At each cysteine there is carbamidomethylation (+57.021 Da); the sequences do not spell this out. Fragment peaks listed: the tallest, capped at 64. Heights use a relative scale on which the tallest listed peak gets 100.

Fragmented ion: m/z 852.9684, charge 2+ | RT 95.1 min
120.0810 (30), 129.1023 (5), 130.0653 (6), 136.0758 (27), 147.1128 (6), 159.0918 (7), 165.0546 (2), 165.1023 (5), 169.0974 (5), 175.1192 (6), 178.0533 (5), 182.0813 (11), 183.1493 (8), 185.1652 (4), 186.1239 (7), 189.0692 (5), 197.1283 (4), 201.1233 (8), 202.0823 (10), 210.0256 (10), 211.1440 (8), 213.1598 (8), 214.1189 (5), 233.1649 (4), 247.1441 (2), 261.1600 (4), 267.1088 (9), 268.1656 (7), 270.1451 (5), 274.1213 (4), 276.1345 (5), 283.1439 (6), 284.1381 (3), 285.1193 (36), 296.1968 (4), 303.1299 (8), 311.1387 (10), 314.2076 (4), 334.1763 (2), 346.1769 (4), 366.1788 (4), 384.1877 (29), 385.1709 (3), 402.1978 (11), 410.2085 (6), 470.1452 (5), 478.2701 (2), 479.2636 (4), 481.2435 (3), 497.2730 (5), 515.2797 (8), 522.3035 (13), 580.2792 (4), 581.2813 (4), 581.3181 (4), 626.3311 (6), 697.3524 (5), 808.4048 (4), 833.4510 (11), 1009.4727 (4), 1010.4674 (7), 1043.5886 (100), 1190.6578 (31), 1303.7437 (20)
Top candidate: NSTVLFPLPVDFLSR
Assignment confidence: 99%
Modified residues: none; Formula: C80H125N19O22; Error: -1.4 ppm; Intensity explained: 63%; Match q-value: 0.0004; From protein: Band 7 domain-containing protein (PLOB_00018649, A0ABN8NMU4)
Peak assignments:
175.1192,y1
522.3035,y4
833.4510,y7
1043.5886,y9
1190.6578,y10
1303.7437,y11
202.0823,b2
303.1299,b3
402.1978,b4
515.2797,b5
285.1193,b3-H2O
384.1877,b4-H2O
385.1709,b4-NH3
497.2730,b5-H2O
183.1493,int. PL-CO
185.1652,int. VL-CO
197.1283,int. PV
201.1233,int. TV
211.1440,int. PL
213.1598,int. VL
233.1649,int. LF-CO
261.1600,int. LF
296.1968,int. TVL-H2O
314.2076,int. TVL
120.0810,immonium F

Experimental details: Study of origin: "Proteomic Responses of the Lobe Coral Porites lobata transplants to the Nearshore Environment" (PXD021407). Species of origin: Porites lobata. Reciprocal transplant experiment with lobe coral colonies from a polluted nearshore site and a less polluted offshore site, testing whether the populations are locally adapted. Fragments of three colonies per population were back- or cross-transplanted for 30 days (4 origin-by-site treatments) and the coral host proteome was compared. Coral host S9 fraction in 6 M urea, centrifuged to remove zooxanthellae; reduced, alkylated, trypsin-digested; nanoLC C18 (5-35% acetonitrile, 90 min) on Q Exactive, top-20 DDA, triplicate injections, QC every 5th injection. Sample conditions: material: coral fragment; extract: host S9 post-mitochondrial protein fraction, tryptic digest. The enzyme used for digestion was trypsin. Measured on Q Exactive (HCD).